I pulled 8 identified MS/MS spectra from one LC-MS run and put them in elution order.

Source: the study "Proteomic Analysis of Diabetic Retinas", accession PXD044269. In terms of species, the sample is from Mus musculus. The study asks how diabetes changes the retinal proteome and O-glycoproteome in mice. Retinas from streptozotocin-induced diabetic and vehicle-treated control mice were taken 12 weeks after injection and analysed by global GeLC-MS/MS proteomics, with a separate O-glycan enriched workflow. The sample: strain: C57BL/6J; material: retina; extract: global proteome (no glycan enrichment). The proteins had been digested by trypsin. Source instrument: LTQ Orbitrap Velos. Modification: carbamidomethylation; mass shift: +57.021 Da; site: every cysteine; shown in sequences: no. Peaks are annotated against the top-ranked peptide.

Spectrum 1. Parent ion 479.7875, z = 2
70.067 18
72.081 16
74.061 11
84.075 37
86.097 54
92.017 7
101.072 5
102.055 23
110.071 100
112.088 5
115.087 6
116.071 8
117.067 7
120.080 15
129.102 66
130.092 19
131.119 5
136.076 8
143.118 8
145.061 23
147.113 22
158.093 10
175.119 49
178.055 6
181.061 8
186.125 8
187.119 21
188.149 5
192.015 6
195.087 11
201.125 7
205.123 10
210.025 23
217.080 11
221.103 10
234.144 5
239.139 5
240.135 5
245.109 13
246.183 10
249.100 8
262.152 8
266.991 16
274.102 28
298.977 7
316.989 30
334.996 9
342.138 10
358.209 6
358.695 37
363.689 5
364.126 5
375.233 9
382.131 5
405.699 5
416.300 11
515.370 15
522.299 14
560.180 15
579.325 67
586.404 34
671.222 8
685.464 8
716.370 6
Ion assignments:
| m/z | ion |
|---|---|
| 175.119 | y(1) +R |
| 416.300 | y(3) +LK |
| 515.370 | y(4) +V |
| 586.404 | y(5) +A |
| 685.464 | y(6) +V |
| 145.061 | b(2) +SG |
| 274.102 | b(3) +E |
| 158.093 | y(1)-NH3 |
| 117.067 | a(2) |
| 72.081 | V immonium |
| 86.097 | L/I immonium |
| 102.055 | E immonium |
| 112.088 | R-NH3 immonium |
Peptide: SGEVAVLKR
Chance of being right: 99%
Modifications: none
Precursor mass error: -0.3 ppm
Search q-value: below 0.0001
Stretches of unproven order: S1-G2, L7-K8

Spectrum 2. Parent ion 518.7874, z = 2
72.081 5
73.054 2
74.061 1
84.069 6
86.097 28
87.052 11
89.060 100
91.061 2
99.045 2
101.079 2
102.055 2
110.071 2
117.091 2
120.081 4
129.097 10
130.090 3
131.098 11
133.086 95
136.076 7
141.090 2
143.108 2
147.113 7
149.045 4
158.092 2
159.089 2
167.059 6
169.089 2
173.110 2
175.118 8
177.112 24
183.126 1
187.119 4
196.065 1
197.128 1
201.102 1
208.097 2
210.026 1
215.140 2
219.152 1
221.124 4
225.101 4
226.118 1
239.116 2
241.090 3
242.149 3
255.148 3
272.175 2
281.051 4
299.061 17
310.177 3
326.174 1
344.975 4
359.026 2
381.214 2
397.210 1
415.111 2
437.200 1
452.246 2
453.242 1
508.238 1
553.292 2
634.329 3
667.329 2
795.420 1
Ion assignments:
| m/z | ion |
|---|---|
| 147.113 | y(1) +K |
| 310.177 | y(2) +Y |
| 381.214 | y(3) +A |
| 452.246 | y(4) +A |
| 553.292 | y(5) +T |
| 795.420 | y(7) +EL |
| 242.149 | b(2) +LQ |
| 453.242 | y(8)-H2O 2+ |
| 74.061 | T immonium |
| 86.097 | L/I immonium |
| 102.055 | E immonium |
| 136.076 | Y immonium |
Peptide: LQELTAAYK
Chance of being right: 90%
Modifications: none
Precursor mass error: +0.2 ppm
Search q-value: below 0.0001
Stretches of unproven order: L1-Q2, E3-L4

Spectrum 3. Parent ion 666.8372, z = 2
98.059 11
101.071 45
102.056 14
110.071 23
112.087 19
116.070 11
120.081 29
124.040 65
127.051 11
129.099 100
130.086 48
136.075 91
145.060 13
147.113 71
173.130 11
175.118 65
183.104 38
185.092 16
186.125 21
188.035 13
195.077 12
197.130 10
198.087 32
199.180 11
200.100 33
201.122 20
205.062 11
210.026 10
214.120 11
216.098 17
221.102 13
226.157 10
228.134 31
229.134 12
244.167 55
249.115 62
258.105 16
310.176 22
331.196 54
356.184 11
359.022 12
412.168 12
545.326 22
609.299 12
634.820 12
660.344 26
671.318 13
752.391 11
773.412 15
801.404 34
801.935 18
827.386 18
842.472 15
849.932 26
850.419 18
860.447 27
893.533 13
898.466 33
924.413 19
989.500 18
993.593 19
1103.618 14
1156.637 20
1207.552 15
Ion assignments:
| m/z | ion |
|---|---|
| 147.113 | y(1) +K |
| 244.167 | y(2) +P |
| 331.196 | y(3) +S |
| 545.326 | y(5) +TI |
| 660.344 | y(6) +D |
| 989.500 | y(9) +ESL |
| 145.060 | b(2) +GS |
| 216.098 | b(3) +A |
| 130.086 | y(1)-NH3 |
| 842.472 | y(8)-H2O |
| 127.051 | b(2)-H2O |
| 198.087 | b(3)-H2O |
| 101.071 | Q immonium |
| 102.056 | E immonium |
Peptide: GSAQESLDTISPK
Chance of being right: 99%
Modifications: none
Precursor mass error: +2.2 ppm
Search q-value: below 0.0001
Stretches of unproven order: G1-S2, E5-L7, T9-I10

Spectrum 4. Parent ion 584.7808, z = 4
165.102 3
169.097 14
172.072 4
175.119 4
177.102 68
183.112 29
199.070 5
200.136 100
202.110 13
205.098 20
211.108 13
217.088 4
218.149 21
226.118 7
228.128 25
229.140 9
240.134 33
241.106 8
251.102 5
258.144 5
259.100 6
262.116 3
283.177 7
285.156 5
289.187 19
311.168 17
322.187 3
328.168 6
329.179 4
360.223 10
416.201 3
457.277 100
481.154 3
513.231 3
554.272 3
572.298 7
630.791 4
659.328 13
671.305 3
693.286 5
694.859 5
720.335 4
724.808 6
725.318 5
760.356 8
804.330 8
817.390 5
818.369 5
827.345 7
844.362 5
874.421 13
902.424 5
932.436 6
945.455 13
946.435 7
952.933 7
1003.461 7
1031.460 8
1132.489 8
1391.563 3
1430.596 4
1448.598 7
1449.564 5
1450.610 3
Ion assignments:
| m/z | ion |
|---|---|
| 218.149 | y(2) +AK |
| 289.187 | y(3) +A |
| 360.223 | y(4) +A |
| 457.277 | y(5) +P |
| 229.140 | y(5) 2+ |
| 572.298 | y(6) +D |
| 659.328 | y(7) +S |
| 817.390 | y(9) +GT |
| 874.421 | y(10) +G |
| 1003.461 | y(11) +E |
| 1132.489 | y(12) +E |
| 694.859 | y(14) 2+ +KK |
| 952.933 | y(20) 2+ |
| 285.156 | b(3) +NLG |
| 760.356 | b(15) 2+ |
| 211.108 | b(2)-NH3 |
| 200.136 | a(2) |
| 169.097 | int. PA |
| 172.072 | int. GGG |
| 177.102 | int. GF-CO |
| 205.098 | int. GF |
| 240.134 | int. PAA |
| 258.144 | int. EK |
| 259.100 | int. GGGS |
| 262.116 | int. GFG |
| 311.168 | int. PAAA |
Peptide: NLGFGGGSEEKKEEGGTSDPAAAK
Chance of being right: 99%
Modifications: none
Precursor mass error: +0.6 ppm
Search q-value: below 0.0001
Stretches of unproven order: N1-G3, G5-E10, G16-T17, A23-K24

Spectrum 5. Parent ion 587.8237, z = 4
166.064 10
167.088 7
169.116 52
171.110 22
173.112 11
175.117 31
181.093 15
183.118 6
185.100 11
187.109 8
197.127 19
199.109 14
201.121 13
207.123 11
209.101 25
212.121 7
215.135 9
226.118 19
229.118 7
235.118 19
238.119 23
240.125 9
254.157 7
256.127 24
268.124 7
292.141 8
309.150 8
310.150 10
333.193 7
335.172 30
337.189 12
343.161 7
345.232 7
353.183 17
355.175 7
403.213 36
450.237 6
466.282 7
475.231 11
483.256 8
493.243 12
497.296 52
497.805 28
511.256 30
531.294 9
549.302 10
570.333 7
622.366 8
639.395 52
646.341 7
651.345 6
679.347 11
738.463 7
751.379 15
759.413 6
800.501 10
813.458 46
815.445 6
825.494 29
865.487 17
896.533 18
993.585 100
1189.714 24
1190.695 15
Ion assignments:
| m/z | ion |
|---|---|
| 639.395 | y(6) |
| 738.463 | y(7) +V |
| 825.494 | y(8) +S |
| 896.533 | y(9) +A |
| 993.585 | y(10) +P |
| 497.296 | y(10) 2+ |
| 1189.714 | y(12) +PV |
| 226.118 | b(3) +GAP |
| 201.121 | y(2)-NH3 |
| 622.366 | y(6)-NH3 |
| 337.189 | int. PAPA |
| 343.161 | int. PSTG |
| 353.183 | int. PGPT |
| 450.237 | int. PGPTP |
| 549.302 | int. PGPTPV |
Peptide: GAPSTGPAPAPGPTPVPASVPRPAAK
Chance of being right: 90%
Modifications: none
Precursor mass error: +0.4 ppm
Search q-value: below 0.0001
Stretches of unproven order: G1-P3, S4-T14, P15-V16, P21-K26

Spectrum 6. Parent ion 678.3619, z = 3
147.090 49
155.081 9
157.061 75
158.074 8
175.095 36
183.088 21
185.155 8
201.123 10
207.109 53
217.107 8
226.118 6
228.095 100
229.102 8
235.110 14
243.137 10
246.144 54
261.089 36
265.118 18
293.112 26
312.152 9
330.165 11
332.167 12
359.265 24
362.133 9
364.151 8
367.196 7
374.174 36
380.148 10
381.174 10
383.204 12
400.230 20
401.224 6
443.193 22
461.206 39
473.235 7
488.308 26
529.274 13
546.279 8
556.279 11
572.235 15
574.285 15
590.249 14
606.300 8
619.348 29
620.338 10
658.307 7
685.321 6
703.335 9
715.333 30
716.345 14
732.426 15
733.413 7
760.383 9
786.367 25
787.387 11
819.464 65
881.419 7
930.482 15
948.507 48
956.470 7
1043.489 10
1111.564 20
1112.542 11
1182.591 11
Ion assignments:
| m/z | ion |
|---|---|
| 400.230 | y(3) +PQR |
| 529.274 | y(4) +E |
| 658.307 | y(5) +E |
| 715.333 | y(6) +G |
| 786.367 | y(7) +A |
| 956.470 | y(9) +GI |
| 1043.489 | y(10) +S |
| 155.081 | b(2) +GP |
| 383.204 | y(3)-NH3 |
| 760.383 | b(9)-H2O |
Peptide: GPPPSGIATLVSGIAGEEPQR
Chance of being right: 90%
Modifications: none
Precursor mass error: +2.4 ppm
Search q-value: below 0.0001
Stretches of unproven order: G1-P2, P3-V11, G13-I14, P19-R21
Looks chimeric with: SSAYESLMEIVK, charge 2, m/z 678.84; its peaks: y(3) 359.265, y(4) 488.308, y(5) 619.348, y(6) 732.426, y(7) 819.464, y(8) 948.507, y(9) 1111.564

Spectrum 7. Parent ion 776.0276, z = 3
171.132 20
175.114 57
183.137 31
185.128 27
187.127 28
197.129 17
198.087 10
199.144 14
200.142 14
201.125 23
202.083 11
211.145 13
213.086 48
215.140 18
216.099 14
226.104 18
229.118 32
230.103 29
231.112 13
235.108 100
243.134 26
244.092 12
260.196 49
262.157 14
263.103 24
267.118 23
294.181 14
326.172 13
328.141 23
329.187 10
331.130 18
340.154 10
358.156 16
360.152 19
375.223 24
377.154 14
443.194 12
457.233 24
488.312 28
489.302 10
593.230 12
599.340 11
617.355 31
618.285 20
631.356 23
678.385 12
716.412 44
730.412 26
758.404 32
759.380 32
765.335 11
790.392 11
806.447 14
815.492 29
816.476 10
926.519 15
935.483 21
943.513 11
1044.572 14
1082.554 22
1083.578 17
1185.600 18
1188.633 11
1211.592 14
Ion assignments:
| m/z | ion |
|---|---|
| 260.196 | y(2) +LK |
| 375.223 | y(3) +D |
| 488.312 | y(4) +L |
| 617.355 | y(5) +E |
| 716.412 | y(6) +V |
| 815.492 | y(7) +V |
| 263.103 | b(2) +DF |
| 593.230 | b(5) +NDT |
| 599.340 | y(5)-H2O |
| 926.519 | y(8)-NH3 |
| 235.108 | a(2) |
| 457.233 | int. VELD |
Peptide: DFNDTSQDPDFTQVVELDLK
Chance of being right: 90%
Modifications: none
Precursor mass error: -1.7 ppm
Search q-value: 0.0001
Stretches of unproven order: D1-F2, N3-T5, S6-Q13, L19-K20

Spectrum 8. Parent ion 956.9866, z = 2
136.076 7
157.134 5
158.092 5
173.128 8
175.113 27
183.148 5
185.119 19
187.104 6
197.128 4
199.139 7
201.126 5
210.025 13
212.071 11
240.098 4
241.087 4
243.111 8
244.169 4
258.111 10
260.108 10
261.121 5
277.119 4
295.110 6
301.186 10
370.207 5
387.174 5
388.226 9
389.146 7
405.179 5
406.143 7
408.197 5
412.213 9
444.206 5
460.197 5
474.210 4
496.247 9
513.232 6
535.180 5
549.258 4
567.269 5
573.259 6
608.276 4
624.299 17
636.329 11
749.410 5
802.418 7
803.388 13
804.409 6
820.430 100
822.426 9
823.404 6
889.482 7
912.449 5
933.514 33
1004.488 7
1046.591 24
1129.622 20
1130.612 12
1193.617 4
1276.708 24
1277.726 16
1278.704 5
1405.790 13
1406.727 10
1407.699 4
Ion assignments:
| m/z | ion |
|---|---|
| 496.247 | y(4) |
| 624.299 | y(6) +GA |
| 820.430 | y(8) +PV |
| 933.514 | y(9) +L |
| 1046.591 | y(10) +I |
| 1193.617 | y(11) +M(ox) |
| 573.259 | b(5) |
| 158.092 | y(1)-NH3 |
| 802.418 | y(8)-H2O |
| 803.388 | y(8)-NH3 |
| 1129.622 | y(11)-CH4SO |
| 157.134 | a(2) |
| 389.146 | int. MQE |
| 412.213 | int. PVGAS |
Peptide: LAMQEFM(ox)ILPVGASSFR
Chance of being right: 90%
Modifications: oxidation on M7
Precursor mass error: -0.0 ppm
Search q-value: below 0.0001
Stretches of unproven order: L1-E5, P10-V11, G12-A13, S14-R17